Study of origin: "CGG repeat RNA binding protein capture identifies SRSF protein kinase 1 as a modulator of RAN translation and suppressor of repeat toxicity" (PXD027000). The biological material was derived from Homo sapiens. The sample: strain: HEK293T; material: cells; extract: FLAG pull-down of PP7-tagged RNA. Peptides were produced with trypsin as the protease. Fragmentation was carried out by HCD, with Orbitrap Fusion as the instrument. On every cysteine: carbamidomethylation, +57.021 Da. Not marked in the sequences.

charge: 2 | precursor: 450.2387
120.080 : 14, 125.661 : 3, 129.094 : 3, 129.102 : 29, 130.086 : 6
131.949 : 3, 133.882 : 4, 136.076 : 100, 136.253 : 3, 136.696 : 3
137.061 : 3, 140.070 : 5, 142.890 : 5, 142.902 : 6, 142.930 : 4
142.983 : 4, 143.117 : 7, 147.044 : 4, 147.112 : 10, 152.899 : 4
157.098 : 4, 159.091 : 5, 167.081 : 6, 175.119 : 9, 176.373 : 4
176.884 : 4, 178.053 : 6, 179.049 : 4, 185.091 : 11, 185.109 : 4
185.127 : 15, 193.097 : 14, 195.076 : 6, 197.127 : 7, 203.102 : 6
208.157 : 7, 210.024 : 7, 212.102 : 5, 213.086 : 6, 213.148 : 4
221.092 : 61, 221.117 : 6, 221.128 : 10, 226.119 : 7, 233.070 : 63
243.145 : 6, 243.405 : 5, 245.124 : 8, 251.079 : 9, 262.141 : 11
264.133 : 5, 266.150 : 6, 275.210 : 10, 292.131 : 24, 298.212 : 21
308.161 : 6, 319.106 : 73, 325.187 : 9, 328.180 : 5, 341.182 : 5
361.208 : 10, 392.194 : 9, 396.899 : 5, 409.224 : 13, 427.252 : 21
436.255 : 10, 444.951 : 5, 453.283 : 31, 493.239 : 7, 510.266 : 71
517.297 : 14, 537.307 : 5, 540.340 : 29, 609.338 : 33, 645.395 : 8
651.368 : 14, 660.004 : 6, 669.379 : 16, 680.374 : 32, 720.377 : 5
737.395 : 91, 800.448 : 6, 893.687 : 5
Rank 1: ETELELR(+10) (85%)
Molecular formula: C31[13C]6H64N6[15N]4O15
Precursor error: -0.8 ppm
Bond coverage: 5 of 6
Source protein: Dynactin subunit 1 (DCTN1, Q14203)
Position in protein: 480-486
Organism: Homo sapiens
Fragment matches:
y4	540.340
y2	298.212
y3	427.252
y5	669.379
y1	185.127
y5-18	651.368
a2	203.102
b2-18	213.086